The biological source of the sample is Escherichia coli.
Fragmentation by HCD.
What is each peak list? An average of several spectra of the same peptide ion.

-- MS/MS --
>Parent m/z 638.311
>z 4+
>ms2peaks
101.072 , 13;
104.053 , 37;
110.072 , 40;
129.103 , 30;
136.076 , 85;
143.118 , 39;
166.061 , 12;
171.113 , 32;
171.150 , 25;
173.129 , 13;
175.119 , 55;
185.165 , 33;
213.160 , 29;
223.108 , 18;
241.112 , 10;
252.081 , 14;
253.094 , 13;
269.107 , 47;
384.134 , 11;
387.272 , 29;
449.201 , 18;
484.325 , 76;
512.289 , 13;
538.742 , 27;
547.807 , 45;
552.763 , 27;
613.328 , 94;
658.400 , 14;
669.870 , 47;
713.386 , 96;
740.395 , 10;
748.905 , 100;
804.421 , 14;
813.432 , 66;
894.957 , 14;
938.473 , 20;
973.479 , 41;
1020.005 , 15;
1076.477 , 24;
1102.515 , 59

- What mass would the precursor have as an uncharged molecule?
  M = (m/z − 1.00728) × 4 = 2549.215 Da.

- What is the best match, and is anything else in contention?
  MHDKYSYEASLMALHDRDVIR (99%)

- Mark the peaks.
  [(104.05, "immonium M"), (110.07, "immonium H"), (136.08, "immonium Y"), (175.12, "y1"), (185.17, "int VI-28"), (213.16, "int VI"), (241.11, "a2"), (253.09, "int HD"), (269.11, "b2"), (384.13, "b3"), (387.27, "y3"), (512.29, "y8^2"), (547.81, "y9^2"), (613.33, "y10^2"), (658.40, "y5"), (669.87, "y11^2"), (713.39, "y12^2"), (740.40, "y13-17^2"), (748.91, "y13^2"), (804.42, "y14-18^2"), (813.43, "y14^2"), (894.96, "y15^2"), (938.47, "y16^2"), (1020.01, "y17^2")]

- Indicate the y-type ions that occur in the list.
  y1, y3, y5, y8, y9, y10, y11, y12, y13, y14, y15, y16 and y17.

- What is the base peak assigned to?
  m/z 748.905: y13^2, the last 13 residues (ASLMALHDRDVIR), charge 2+.

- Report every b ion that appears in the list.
  b2 and b3.

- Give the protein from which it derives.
  Formate acetyltransferase 1 (pflB, P09373), residues 501 to 521.